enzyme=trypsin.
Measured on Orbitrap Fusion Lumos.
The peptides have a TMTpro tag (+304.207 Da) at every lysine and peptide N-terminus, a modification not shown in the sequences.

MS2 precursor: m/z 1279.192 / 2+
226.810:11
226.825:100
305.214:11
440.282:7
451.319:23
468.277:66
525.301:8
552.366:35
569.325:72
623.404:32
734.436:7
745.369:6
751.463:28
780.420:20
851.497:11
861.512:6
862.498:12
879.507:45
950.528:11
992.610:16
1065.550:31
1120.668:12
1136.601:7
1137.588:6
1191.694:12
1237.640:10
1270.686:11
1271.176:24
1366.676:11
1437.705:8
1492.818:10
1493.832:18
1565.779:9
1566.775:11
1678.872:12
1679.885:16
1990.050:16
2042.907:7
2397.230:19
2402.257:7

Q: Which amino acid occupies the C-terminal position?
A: K (lysine).

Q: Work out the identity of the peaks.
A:
451.32	y(1)
552.37	y(2)
623.40	y(3)
751.46	y(4)
992.61	y(6)
1120.67	y(7)
1191.69	y(8)
1492.82	y(11)
468.28	b(1)
569.33	b(2)
780.42	b(4)
950.53	b(6)
1065.55	b(7)
1136.60	b(8)
1237.64	b(9)
1366.68	b(10)
1437.71	b(11)
1565.78	b(12)
1678.87	b(13)
734.44	y(4)-NH3
861.51	y(5)-H2O
862.50	y(5)-NH3
440.28	a(1)
1270.69	precursor-NH3(2+)
305.21	cleaved tag
1493.83	y(11) iso1
1566.78	b(12) iso1
1679.89	b(13) iso1

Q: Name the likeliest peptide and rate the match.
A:
1) YTPNVADATEAQIQQATK (confidence 99%)

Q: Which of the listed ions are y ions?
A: y1, y2, y3, y4, y6, y7, y8 and y11.

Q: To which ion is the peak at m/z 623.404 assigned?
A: m/z 623.404 is due to y(3), that is, the last 3 residues (ATK), charge 1+.